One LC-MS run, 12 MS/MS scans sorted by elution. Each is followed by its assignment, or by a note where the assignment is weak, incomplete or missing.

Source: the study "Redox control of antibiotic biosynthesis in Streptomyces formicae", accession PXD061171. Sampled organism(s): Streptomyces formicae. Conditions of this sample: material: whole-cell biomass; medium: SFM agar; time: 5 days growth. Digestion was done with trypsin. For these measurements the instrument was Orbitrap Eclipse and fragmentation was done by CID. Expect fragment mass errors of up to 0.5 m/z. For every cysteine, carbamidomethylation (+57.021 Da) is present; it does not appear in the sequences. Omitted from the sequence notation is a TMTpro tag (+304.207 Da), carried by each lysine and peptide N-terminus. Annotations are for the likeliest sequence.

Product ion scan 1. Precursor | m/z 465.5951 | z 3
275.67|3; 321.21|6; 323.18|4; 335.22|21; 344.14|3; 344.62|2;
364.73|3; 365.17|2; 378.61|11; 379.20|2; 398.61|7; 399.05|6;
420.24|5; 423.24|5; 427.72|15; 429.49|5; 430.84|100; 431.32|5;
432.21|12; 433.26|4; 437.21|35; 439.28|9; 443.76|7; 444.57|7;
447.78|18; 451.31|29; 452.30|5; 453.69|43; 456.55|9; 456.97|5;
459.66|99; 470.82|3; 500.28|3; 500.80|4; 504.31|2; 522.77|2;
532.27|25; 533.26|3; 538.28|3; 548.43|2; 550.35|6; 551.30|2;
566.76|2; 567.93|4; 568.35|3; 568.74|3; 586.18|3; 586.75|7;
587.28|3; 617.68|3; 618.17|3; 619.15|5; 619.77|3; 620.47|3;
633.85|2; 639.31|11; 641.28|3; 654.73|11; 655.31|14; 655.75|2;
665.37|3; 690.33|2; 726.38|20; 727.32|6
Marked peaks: 437.21 y3 +VYR, 538.28 y4 +T, 639.31 y5 +T, 726.38 y6 +S, 432.21 y7^2 +H, 532.27 b3 +AGV, 335.22 b4^2 +H, 378.61 b5^2 +S, 459.66 precursor-18^3, 533.26 b3 M+1, 727.32 y6 M+1
Top candidate: AGVHSTTVYR
Estimated confidence: 85%
Lower-ranked matches: none of these, 15%

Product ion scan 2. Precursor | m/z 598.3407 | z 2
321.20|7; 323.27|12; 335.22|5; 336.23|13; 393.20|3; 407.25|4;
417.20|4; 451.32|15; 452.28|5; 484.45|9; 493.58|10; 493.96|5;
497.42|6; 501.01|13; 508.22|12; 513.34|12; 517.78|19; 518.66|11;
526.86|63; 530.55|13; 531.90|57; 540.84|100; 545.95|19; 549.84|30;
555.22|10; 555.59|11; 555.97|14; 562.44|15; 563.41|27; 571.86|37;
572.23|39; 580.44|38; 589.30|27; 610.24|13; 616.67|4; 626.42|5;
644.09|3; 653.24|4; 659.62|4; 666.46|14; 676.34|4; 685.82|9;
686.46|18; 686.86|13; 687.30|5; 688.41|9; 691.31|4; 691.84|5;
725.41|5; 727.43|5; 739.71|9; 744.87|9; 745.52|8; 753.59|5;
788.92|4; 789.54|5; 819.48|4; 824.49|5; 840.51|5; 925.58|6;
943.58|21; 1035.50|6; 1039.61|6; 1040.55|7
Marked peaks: no ion series assigned
Top candidate: no reliable match

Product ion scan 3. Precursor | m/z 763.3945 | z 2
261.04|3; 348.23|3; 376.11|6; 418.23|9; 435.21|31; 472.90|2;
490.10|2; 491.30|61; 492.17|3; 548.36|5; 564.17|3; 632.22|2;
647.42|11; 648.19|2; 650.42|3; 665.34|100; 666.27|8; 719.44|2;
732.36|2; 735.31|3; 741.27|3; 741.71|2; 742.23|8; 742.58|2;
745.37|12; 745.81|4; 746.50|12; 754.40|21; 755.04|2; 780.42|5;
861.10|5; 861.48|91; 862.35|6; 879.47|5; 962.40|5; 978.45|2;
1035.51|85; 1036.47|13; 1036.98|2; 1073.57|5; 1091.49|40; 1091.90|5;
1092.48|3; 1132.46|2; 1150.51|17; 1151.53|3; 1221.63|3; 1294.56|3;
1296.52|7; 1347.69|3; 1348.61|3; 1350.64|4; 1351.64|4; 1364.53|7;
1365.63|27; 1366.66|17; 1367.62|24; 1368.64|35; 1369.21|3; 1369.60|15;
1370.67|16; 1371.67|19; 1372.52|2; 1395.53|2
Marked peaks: no ion series assigned
Top candidate: no confident match

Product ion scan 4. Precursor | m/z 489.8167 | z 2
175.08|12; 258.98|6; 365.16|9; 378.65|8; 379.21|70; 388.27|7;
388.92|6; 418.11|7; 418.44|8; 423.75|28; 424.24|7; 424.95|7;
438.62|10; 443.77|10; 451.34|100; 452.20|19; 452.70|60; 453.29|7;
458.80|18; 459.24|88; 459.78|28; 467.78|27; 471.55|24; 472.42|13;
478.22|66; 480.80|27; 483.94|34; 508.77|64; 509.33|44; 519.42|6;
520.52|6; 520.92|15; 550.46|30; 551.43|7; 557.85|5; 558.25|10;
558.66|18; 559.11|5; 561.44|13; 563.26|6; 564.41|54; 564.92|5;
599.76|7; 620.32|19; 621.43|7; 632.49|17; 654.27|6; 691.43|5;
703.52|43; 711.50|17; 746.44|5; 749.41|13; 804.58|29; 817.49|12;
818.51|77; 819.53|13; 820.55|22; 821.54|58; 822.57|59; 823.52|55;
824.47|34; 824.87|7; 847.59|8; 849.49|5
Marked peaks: no ion series assigned
Top candidate: none found

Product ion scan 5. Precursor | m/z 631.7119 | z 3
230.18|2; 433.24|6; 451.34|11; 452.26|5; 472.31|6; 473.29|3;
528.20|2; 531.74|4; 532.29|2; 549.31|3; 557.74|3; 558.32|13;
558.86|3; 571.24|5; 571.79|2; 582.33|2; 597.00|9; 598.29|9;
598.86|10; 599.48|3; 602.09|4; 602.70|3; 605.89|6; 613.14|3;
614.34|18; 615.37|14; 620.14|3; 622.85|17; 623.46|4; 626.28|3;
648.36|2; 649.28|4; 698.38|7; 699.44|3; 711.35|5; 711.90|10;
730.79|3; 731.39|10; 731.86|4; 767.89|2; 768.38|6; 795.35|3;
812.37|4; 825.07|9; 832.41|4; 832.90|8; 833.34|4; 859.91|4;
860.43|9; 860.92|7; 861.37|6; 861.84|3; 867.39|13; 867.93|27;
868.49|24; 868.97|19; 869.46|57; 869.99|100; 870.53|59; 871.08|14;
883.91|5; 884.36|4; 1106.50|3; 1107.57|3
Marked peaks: 472.31 y4, 698.38 y6 +PE, 731.39 y10^2, 433.24 b1 +Q, 598.29 b5^2, 711.90 b7^2 +PE, 860.43 b10^2 +LIA, 648.36 a3, 699.44 y6 M+1
Top candidate: QWGSKPELIAR
Estimated confidence: 60%
Lower-ranked matches: none of these, 40%

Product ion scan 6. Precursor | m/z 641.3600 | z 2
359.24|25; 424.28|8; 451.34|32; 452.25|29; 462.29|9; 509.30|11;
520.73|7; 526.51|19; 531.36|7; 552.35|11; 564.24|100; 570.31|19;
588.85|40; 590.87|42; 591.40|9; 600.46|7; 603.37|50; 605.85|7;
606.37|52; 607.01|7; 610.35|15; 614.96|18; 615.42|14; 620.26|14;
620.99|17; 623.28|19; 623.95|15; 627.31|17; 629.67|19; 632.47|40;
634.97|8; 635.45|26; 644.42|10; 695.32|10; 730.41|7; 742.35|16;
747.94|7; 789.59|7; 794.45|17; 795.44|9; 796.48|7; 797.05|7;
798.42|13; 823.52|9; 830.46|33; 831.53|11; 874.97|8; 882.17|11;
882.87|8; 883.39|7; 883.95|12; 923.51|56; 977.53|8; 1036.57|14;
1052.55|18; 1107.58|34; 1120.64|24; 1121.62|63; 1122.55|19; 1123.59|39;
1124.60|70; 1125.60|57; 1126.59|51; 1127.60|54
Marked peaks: 359.24 y3 +LAR, 644.42 y6 +GVE, 830.46 y8 +GE, 452.25 b1 +F, 509.30 b2 +G, 695.32 b4 +EG, 794.45 b5 +V, 923.51 b6 +E, 1036.57 b7 +L, 1107.58 b8 +A, 570.31 y5-17, 627.31 y6-17, 620.26 b3-18, 424.28 a1, 610.35 a3, 632.47 precursor-18^2, 795.44 b5 M+1, 831.53 y8 M+1
Top candidate: FGEGVELAR
Estimated confidence: 98%

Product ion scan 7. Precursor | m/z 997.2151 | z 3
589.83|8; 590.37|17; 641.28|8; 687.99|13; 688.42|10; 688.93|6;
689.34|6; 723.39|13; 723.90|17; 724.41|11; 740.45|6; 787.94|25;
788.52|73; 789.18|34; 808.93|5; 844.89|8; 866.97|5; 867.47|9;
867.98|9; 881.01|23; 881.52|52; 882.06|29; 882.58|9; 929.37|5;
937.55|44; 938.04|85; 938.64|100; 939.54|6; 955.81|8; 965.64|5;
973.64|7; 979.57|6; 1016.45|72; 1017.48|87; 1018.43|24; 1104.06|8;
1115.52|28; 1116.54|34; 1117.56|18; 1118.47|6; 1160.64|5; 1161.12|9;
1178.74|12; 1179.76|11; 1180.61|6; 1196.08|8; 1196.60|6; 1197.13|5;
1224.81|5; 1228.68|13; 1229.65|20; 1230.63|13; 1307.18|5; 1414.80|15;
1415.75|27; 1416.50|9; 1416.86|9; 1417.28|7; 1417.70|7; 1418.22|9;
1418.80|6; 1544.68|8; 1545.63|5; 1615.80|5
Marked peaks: no ion series assigned
Top candidate: unidentified

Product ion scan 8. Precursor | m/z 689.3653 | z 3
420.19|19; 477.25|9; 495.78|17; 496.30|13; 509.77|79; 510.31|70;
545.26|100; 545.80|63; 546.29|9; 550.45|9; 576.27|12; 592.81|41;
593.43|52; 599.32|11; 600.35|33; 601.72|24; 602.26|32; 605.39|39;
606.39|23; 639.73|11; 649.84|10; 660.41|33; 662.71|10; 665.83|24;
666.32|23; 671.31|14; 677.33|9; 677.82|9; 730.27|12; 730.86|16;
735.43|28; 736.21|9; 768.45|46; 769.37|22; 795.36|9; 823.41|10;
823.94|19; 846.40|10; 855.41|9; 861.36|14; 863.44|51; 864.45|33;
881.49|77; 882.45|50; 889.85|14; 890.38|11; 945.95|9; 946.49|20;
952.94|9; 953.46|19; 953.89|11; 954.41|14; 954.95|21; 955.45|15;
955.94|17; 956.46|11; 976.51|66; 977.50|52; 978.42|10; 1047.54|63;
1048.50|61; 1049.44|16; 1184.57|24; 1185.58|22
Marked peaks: no ion series assigned
Top candidate: no reliable match

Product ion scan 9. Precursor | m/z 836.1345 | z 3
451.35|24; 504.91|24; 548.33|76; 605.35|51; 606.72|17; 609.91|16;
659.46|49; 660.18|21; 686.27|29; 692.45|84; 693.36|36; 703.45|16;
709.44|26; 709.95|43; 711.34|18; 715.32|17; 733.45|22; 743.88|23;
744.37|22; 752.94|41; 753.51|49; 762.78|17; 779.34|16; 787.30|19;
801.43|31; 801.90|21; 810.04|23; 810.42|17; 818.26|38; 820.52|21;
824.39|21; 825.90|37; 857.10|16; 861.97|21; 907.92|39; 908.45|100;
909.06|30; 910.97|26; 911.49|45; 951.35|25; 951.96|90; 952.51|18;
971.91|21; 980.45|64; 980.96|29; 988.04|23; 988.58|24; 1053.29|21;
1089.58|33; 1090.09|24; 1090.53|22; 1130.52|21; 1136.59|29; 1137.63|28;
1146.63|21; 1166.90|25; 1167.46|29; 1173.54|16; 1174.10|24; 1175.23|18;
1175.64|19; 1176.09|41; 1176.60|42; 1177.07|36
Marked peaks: 451.35 y1 +K, 548.33 y2 +P, 605.35 y3 +G, 692.45 y4 +S, 1089.58 y7 +SYF, 1136.59 b7, 752.94 b11^2, 908.45 b13^2 +YF, 951.96 b14^2 +S, 980.45 b15^2 +G, 743.88 b11-18^2, 709.44 a3 or b10^2, 693.36 y4 M+1
Top candidate: FREQTGLPLASYFSGPK
Estimated confidence: 45%
Lower-ranked matches: none of these, 55%

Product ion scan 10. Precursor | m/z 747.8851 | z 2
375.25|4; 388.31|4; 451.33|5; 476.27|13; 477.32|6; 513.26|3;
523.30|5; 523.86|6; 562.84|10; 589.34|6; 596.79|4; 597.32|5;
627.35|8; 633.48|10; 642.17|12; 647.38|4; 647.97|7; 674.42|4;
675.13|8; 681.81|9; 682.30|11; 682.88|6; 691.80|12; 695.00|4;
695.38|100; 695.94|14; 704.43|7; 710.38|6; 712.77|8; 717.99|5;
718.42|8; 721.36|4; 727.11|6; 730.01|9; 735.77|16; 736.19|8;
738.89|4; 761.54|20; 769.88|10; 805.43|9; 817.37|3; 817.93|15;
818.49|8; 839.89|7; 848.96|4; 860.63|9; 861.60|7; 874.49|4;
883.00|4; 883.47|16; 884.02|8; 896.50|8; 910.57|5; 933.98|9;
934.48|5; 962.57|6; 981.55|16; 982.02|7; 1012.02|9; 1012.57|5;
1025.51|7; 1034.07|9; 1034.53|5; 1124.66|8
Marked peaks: no ion series assigned
Top candidate: not identified

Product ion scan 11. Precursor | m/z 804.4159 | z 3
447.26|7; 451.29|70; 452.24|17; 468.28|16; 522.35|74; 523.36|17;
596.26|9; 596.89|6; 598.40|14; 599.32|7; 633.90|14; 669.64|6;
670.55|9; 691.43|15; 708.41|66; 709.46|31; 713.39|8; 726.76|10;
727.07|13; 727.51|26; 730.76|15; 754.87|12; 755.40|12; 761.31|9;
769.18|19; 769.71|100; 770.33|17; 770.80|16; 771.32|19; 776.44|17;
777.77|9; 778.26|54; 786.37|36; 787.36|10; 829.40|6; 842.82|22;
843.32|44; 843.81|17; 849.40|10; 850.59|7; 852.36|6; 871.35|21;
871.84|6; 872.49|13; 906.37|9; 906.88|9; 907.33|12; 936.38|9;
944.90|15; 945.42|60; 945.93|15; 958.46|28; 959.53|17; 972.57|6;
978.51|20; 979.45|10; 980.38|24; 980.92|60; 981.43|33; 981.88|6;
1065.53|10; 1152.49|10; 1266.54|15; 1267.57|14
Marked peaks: no ion series assigned
Top candidate: not identified

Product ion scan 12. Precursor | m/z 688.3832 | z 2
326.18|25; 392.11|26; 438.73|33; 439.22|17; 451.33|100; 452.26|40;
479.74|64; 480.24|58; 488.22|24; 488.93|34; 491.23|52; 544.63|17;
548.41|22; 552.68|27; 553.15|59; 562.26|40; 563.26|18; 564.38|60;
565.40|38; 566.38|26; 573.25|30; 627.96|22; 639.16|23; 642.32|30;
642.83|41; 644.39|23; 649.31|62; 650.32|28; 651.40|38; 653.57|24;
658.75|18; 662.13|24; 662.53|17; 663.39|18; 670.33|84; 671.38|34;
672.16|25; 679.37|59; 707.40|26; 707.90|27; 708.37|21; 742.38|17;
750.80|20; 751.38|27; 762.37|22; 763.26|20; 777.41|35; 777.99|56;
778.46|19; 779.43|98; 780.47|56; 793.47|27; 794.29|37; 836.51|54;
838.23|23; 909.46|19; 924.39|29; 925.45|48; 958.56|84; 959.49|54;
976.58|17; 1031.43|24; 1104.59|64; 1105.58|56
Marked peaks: no ion series assigned
Top candidate: no peptide assigned